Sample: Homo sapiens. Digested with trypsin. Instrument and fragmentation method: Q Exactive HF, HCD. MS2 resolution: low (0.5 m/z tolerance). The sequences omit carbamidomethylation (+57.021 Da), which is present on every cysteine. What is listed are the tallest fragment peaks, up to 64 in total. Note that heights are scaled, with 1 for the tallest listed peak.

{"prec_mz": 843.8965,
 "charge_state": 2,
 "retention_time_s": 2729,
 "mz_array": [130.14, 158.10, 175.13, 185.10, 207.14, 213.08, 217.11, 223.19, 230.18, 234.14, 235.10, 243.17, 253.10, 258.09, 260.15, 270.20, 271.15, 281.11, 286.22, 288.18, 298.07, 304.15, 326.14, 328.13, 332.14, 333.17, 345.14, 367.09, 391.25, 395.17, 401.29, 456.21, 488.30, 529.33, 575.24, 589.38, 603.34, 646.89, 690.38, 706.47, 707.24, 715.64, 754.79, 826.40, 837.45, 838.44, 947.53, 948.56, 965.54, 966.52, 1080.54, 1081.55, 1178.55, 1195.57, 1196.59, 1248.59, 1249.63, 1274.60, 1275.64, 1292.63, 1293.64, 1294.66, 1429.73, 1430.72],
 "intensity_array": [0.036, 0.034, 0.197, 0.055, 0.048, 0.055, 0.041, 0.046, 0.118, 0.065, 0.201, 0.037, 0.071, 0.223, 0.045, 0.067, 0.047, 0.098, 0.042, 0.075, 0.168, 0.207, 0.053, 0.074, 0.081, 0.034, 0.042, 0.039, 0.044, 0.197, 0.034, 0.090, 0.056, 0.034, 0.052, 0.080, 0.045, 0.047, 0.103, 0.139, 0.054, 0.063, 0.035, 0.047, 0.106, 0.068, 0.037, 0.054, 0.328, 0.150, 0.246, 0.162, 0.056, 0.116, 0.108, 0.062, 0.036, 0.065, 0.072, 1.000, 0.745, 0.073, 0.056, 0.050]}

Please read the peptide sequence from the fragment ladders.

The precursor is at m/z 843.8965, its charge is 2+, and its neutral mass is 1685.778 Da.

Reading from the C-terminal end, the y series starts at water plus a proton (19.018):
y1 175.13: +156.11 = R
y2 288.18: +113.05 = L/I
y3 401.29: +113.11 = L/I
y4 488.30: +87.01 = S
y5 589.38: +101.08 = T
y6 690.38: +101.00 = T
y7 837.45: +147.07 = F
y8 965.54: +128.09 = K/Q
y9 1080.54: +115.00 = D
y10 1195.57: +115.03 = D
y11 1292.63: +97.06 = P
y12 1429.73: +137.10 = H
Interval from the last y ion to the full peptide (MH+): 257.06 = a mass that would fit A + W, or C(+57.02) + P, or E + K/Q, or R + T

b ladder, starting at 1.007 for a proton, read from the N-terminus:
b2 258.09: +257.08 = a mass that would fit A + W, or C(+57.02) + P, or E + K/Q, or R + T
b3 395.17: +137.08 = H

Putting the steps together: [257.08 Da]HPDD(K/Q)FTTSLLR. This is not a full sequence. Each L may be isoleucine.

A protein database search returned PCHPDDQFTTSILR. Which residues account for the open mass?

PC(+57.02) weighs 257.083, for the gap of 257.08.
The whole peptide comes to 1685.783 Da, against 1685.778 measured.

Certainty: 99%
Ion assignments: 158.10 y1-NH3 | 175.13 y1 | 230.18 a2 | 258.09 b2 | 270.20 y2-H2O | 288.18 y2 | 367.09 a3 | 395.17 b3 | 401.29 y3 | 488.30 y4 | 589.38 y5 | 646.89 y11(2+) | 690.38 y6 | 706.47 y12-H2O(2+) | 837.45 y7 | 838.44 y7 iso1 | 947.53 y8-H2O | 948.56 y8-NH3 | 965.54 y8 | 966.52 y8 iso1 | 1080.54 y9 | 1081.55 y9 iso1 | 1178.55 y10-NH3 | 1195.57 y10 | 1196.59 y10 iso1 | 1274.60 y11-H2O | 1275.64 y11-NH3 | 1292.63 y11 | 1293.64 y11 iso1 | 1429.73 y12 | 1430.72 y12 iso1